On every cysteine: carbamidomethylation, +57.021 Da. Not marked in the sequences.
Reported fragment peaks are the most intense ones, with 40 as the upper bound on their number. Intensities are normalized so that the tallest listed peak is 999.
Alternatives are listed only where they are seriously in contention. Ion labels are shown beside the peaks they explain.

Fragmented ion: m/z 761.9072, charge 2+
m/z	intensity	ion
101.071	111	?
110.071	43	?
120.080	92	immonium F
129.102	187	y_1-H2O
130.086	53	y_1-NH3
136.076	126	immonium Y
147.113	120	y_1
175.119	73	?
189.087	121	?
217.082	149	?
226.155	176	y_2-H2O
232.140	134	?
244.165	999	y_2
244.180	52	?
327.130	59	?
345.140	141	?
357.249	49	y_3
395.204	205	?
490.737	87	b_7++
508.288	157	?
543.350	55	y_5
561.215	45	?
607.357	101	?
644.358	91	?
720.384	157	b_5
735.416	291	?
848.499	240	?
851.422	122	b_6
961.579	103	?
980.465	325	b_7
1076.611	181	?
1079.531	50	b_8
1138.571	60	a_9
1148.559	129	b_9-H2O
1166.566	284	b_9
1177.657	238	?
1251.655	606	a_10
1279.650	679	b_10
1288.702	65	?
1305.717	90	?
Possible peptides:
#1 (+26)-RYNLFMEVSLPK	45%
#2 none of these	55%
Observed mass: 1521.800 Da

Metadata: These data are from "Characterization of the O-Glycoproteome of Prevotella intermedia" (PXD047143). This sample is of Prevotella intermedia ATCC 25611 = DSM 20706 origin. Conditions of this sample: strain: ATCC 25611. Enzyme used for proteolysis: trypsin. MS used: Orbitrap Fusion Lumos.